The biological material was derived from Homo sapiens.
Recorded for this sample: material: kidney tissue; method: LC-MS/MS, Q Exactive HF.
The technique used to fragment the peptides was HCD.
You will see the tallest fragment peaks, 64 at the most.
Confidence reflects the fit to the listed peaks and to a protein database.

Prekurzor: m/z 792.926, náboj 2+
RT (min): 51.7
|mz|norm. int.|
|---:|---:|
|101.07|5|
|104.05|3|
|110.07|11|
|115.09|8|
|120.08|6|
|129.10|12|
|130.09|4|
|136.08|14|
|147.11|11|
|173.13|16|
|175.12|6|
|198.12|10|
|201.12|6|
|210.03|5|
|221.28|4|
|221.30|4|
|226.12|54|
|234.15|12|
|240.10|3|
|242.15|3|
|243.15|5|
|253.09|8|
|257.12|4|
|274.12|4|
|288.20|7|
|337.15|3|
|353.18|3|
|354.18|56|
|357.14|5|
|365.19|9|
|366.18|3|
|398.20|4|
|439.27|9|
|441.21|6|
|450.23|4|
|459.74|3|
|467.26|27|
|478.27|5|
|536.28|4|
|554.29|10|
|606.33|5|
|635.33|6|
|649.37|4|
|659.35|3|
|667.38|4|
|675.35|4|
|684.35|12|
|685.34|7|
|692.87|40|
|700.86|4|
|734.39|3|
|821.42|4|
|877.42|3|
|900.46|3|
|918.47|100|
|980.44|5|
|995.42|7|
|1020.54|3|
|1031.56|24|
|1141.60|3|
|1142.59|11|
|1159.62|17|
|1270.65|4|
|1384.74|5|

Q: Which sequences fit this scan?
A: {"SLPQQLPSQQLMSK": "99%"}

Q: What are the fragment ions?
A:
- y1 +K, 147.11
- y2 +S, 234.15
- y3 +M, 365.19
- y4 +L, 478.27
- y5 +Q, 606.33
- y6 +Q, 734.39
- y7 +S, 821.42
- y8 +P, 918.47
- y8^2, 459.74
- y9 +L, 1031.56
- y10 +Q, 1159.62
- y12 +PQ, 1384.74
- y12^2, 692.87
- b2 +SL, 201.12
- b5 +PQQ, 554.29
- b6 +L, 667.38
- y1-H2O, 129.10
- y1-NH3, 130.09
- y8-H2O, 900.46
- y10-H2O, 1141.60
- y10-NH3, 1142.59
- y11-NH3, 1270.65
- y11-H2O^2, 635.33
- y12-NH3^2, 684.35
- b5-H2O, 536.28
- b6-H2O, 649.37
- a2, 173.13
- int. PQ-CO, 198.12
- int. PQ, 226.12
- int. QL, 242.15
- int. QQ, 257.12
- int. PQQ, 354.18
- int. PSQQ, 441.21
- int. LPQQ, 467.26
- immonium Q, 101.07
- immonium M, 104.05

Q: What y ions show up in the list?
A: y1, y2, y3, y4, y5, y6, y7, y8, y9, y10 and y12.

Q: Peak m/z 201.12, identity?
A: For m/z 201.12, the assignment is b2: the first 2 residues (SL), charge 1+.

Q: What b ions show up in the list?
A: b2, b5 and b6.

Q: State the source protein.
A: La-related protein 1 (LARP1, Q6PKG0), residues 584 to 597.